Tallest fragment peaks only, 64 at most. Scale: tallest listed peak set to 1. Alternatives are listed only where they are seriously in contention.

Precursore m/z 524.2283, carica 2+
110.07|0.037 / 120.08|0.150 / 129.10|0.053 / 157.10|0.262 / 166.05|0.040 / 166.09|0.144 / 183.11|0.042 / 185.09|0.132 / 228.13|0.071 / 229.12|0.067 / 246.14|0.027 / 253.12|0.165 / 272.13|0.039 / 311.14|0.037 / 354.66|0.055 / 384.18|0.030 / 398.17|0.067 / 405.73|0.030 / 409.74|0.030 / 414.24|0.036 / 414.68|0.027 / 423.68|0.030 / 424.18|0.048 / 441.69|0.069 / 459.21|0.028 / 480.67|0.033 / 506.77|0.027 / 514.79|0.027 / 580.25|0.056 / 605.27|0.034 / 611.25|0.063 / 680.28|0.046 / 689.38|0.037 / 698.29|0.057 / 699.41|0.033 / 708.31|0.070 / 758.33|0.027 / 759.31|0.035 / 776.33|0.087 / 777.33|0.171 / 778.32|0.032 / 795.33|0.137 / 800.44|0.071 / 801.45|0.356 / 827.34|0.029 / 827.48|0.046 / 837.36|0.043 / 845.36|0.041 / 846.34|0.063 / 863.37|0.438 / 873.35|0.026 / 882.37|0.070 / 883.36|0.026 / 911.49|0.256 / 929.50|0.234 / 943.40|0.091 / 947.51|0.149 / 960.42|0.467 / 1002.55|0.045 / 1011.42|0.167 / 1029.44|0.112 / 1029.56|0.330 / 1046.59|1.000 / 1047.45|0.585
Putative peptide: SPSGNHQSSF (prob. 0.99)
Mass error: +0.3 ppm
Intensity explained: 48%
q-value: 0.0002
Organism: Homo sapiens
Precursor neutral mass: 1046.442 Da
Residues whose order the peaks leave open: G4-N5
Fragment assignments:
110.07|0.037 "imm H" / 120.08|0.150 "imm F" / 129.10|0.053 "?" / 157.10|0.262 "a2+" / 166.05|0.040 "?" / 166.09|0.144 "y1+" / 183.11|0.042 "?" / 185.09|0.132 "b2+" / 228.13|0.071 "?" / 229.12|0.067 "?" / 246.14|0.027 "?" / 253.12|0.165 "y2+" / 272.13|0.039 "b3+" / 311.14|0.037 "?" / 354.66|0.055 "b7++" / 384.18|0.030 "?" / 398.17|0.067 "b8++" / 405.73|0.030 "?" / 409.74|0.030 "?" / 414.24|0.036 "?" / 414.68|0.027 "?" / 423.68|0.030 "y8-NH3++" / 424.18|0.048 "?" / 441.69|0.069 "b9++" / 459.21|0.028 "?" / 480.67|0.033 "?" / 506.77|0.027 "?" / 514.79|0.027 "?" / 580.25|0.056 "b6+" / 605.27|0.034 "y5+" / 611.25|0.063 "?" / 680.28|0.046 "?" / 689.38|0.037 "?" / 698.29|0.057 "?" / 699.41|0.033 "?" / 708.31|0.070 "b7+" / 758.33|0.027 "y7-H2O+" / 759.31|0.035 "y7-NH3+" / 776.33|0.087 "y7+" / 777.33|0.171 "b8-H2O+" / 778.32|0.032 "b8-NH3+" / 795.33|0.137 "b8+" / 800.44|0.071 "?" / 801.45|0.356 "?" / 827.34|0.029 "?" / 827.48|0.046 "?" / 837.36|0.043 "?" / 845.36|0.041 "y8-H2O+" / 846.34|0.063 "y8-NH3+" / 863.37|0.438 "y8+" / 873.35|0.026 "?" / 882.37|0.070 "b9+" / 883.36|0.026 "?" / 911.49|0.256 "?" / 929.50|0.234 "?" / 943.40|0.091 "y9-NH3+" / 947.51|0.149 "?" / 960.42|0.467 "y9+" / 1002.55|0.045 "?" / 1011.42|0.167 "?" / 1029.44|0.112 "?" / 1029.56|0.330 "?" / 1046.59|1.000 "?" / 1047.45|0.585 "prec+"

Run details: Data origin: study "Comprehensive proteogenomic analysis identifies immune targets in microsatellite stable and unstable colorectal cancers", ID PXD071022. Sample species: Homo sapiens. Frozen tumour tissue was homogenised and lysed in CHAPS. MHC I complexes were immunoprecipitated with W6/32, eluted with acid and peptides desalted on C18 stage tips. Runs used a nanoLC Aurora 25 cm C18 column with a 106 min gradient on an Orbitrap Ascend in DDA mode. Sample conditions: material: primary tumor tissue (colon); clinical group: colorectal adenocarcinoma; extract: HLA class I peptides (W6/32 immunoprecipitation). No protease step here; the peptides were measured undigested. Which instrument? Orbitrap Ascend.